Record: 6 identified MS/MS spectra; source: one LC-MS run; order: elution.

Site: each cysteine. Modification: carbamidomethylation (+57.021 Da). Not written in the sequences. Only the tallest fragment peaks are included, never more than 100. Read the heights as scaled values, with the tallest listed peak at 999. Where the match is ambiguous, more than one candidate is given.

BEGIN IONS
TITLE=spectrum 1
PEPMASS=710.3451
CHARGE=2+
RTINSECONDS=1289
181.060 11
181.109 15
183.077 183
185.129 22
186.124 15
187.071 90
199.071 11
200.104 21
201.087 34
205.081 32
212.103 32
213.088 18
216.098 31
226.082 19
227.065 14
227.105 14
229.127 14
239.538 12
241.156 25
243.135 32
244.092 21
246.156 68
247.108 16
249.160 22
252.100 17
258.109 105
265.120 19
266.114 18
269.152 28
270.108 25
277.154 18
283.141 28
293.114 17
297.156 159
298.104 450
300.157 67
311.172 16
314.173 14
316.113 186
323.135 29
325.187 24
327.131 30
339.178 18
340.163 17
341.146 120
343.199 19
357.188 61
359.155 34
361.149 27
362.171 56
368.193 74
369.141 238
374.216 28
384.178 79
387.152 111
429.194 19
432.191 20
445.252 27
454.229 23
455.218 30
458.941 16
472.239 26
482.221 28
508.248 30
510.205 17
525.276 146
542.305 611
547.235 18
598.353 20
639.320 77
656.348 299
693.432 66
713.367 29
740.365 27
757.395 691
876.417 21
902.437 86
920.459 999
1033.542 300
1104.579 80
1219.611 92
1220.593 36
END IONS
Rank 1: EADALYTNPAQAR
How sure: firm, 99%
Ions assigned: 246.156 (y2), 374.216 (y3), 445.252 (y4), 542.305 (y5), 656.348 (y6), 757.395 (y7), 920.459 (y8), 1033.542 (y9), 1104.579 (y10), 1219.611 (y11), 201.087 (b2), 316.113 (b3), 387.152 (b4), 229.127 (y2-NH3), 357.188 (y3-NH3), 525.276 (y5-NH3), 639.320 (y6-NH3), 740.365 (y7-NH3), 183.077 (b2-H2O), 298.104 (b3-H2O), 369.141 (b4-H2O), 482.221 (b5-H2O), 359.155 (a4), 185.129 (internal AL), 187.071 (internal AD), 200.104 (internal AQ), 212.103 (internal NP), 216.098 (internal TN), 247.108 (internal YT-H2O), 249.160 (internal LY-CO), 258.109 (internal ADA), 265.120 (internal YT), 277.154 (internal LY), 283.141 (internal NPA), 297.156 (internal PAQ), 300.157 (internal DAL), 368.193 (internal PAQA)

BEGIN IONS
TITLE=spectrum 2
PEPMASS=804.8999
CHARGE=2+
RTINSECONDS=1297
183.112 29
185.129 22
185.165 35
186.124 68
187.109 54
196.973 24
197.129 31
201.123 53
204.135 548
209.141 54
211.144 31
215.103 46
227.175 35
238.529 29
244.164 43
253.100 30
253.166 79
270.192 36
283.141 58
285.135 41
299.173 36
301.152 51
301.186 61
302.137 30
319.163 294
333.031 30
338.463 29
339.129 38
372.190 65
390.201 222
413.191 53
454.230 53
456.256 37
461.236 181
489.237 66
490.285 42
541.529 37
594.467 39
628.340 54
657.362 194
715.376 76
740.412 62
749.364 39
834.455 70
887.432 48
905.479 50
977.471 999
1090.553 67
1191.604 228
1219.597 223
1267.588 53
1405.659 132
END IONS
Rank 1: LRGETASFDIEAN[+0.9840]GK
How sure: firm, 99%
Ions assigned: 204.135 (y2), 319.163 (y3), 390.201 (y4), 270.192 (b2), 456.256 (b4), 628.340 (b6), 715.376 (b7), 977.471 (b9), 489.237 (b9++), 1090.553 (b10), 1219.597 (b11), 1405.659 (b13), 186.124 (y2-H2O), 187.109 (y2-NH3), 301.152 (y3-H2O), 302.137 (y3-NH3), 372.190 (y4-H2O), 253.166 (b2-NH3), 1191.604 (a11)

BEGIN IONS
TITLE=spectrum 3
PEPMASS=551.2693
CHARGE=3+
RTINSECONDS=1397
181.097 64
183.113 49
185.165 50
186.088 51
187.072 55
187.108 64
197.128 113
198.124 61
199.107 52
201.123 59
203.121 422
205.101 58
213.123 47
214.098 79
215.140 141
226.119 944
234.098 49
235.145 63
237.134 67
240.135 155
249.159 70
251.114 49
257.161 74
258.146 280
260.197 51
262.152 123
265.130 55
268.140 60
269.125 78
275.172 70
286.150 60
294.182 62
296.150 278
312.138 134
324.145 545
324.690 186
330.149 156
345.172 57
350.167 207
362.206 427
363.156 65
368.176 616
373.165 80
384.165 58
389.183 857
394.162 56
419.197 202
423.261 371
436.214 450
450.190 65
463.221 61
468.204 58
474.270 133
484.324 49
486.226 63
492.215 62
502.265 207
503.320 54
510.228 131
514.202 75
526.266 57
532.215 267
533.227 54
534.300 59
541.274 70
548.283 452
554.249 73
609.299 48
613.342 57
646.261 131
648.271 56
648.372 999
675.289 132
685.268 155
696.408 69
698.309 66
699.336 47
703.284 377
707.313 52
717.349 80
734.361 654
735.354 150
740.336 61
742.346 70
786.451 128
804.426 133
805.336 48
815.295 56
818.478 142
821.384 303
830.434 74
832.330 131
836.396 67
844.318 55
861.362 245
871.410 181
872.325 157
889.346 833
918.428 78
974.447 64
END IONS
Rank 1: ERMDNGEGLPQYIK selected as M+2
How sure: good, 90%
Ions assigned: 260.197 (y2), 423.261 (y3), 648.372 (y5), 324.690 (y5++), 818.478 (y7), 474.270 (y8++), 286.150 (b2), 532.215 (b4), 646.261 (b5), 703.284 (b6), 832.330 (b7), 889.346 (b8), 534.300 (y4-NH3), 268.140 (b2-H2O), 269.125 (b2-NH3), 514.202 (b4-H2O), 685.268 (b6-H2O), 815.295 (b7-NH3), 872.325 (b8-NH3), 675.289 (a6), 389.183 (internal PQY), 502.265 (internal LPQY)

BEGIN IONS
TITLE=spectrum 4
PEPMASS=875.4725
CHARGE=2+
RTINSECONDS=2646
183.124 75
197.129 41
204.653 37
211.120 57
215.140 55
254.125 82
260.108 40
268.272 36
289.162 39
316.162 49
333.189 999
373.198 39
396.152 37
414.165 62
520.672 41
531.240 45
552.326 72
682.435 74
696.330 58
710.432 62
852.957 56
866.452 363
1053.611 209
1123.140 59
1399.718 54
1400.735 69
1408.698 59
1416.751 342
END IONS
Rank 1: RAIANAITLEFTDGTR selected as M+1
How sure: good, 85%
Also possible: something unlisted [speculative, 15%]
Ions assigned: 333.189 (y3), 696.330 (y6), 1408.698 (y13), 710.432 (b7), 1053.611 (b10), 1416.751 (b13), 316.162 (y3-NH3), 211.120 (b2-NH3), 1399.718 (b13-NH3), 682.435 (a7), 866.452 (parent-NH3++), 197.129 (internal IT-H2O), 215.140 (internal IT)

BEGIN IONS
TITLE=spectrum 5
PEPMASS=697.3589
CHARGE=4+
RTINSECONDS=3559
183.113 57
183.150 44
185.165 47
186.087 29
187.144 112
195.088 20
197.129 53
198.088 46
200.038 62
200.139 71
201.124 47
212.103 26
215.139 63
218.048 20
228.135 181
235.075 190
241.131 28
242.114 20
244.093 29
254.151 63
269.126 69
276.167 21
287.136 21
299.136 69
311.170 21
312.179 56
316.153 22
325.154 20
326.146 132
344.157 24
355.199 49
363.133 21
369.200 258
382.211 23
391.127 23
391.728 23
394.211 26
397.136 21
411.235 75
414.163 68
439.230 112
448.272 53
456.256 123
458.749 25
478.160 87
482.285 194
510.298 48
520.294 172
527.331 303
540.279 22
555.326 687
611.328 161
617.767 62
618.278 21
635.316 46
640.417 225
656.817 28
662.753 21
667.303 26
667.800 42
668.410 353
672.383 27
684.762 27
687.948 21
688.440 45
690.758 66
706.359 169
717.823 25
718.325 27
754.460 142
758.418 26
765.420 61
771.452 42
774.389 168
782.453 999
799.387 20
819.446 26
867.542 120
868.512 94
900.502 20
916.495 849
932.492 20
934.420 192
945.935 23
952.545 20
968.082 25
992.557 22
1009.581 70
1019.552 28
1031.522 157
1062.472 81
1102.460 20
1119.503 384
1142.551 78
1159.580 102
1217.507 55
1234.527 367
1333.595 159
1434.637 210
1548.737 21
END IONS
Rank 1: RELGVINIGGAGTITVDGQCYEIGHR selected as M+1
How sure: firm, 99%
Ions assigned: 312.179 (y2), 369.200 (y3), 482.285 (y4), 611.328 (y5), 774.389 (y6), 934.420 (y7), 1062.472 (y8), 1119.503 (y9), 1234.527 (y10), 617.767 (y10++), 1333.595 (y11), 667.303 (y11++), 1434.637 (y12), 717.823 (y12++), 945.935 (y18++), 456.256 (b4), 555.326 (b5), 668.410 (b6), 782.453 (b7), 391.728 (b7++), 448.272 (b8++), 952.545 (b9), 1009.581 (b10), 1102.460 (y9-NH3), 1217.507 (y10-NH3), 269.126 (b2-NH3), 382.211 (b3-NH3), 439.230 (b4-NH3), 765.420 (b7-NH3), 992.557 (b10-NH3), 527.331 (a5), 640.417 (a6), 754.460 (a7), 183.113 (internal TV-H2O), 186.087 (internal GQ), 187.144 (internal TI-CO), 195.088 (internal GH), 197.129 (internal TI-H2O), 200.139 (internal IN-CO), 201.124 (internal TV), 215.139 (internal TI), 228.135 (internal IN), 287.136 (internal GAGT), 667.800 (y11++ M+1), 718.325 (y12++ M+1)

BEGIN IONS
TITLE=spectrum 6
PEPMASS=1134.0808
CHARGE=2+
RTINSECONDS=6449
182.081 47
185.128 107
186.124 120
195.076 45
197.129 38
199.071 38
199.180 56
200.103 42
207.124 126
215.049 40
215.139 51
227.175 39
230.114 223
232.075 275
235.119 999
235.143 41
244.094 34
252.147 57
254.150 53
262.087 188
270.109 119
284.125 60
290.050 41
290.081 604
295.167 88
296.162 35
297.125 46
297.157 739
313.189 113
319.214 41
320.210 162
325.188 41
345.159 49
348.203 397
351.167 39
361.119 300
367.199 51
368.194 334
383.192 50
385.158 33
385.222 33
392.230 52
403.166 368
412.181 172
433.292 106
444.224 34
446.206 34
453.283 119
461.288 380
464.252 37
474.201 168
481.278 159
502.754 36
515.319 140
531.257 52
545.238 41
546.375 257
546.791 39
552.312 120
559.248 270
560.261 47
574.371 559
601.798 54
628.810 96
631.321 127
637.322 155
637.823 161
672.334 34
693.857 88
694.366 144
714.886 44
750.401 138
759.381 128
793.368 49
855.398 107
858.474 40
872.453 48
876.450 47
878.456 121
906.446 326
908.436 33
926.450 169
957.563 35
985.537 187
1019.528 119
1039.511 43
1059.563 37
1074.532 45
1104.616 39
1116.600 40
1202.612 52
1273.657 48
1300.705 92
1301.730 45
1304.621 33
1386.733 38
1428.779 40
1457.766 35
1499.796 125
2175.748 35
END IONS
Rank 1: LLPHIPADQFPAQALACELY
How sure: good, 85%
Also possible: something unlisted [speculative, 15%]
Ions assigned: 182.081 (y1), 295.167 (y2), 227.175 (b2), 461.288 (b4), 574.371 (b5), 985.537 (b9), 1300.705 (b12), 1428.779 (b13), 714.886 (b13++), 1499.796 (b14), 750.401 (b14++), 199.180 (a2), 433.292 (a4), 546.375 (a5)

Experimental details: Proteins were subjected to digestion with trypsin. For these measurements the instrument was Q Exactive and fragmentation was done by HCD.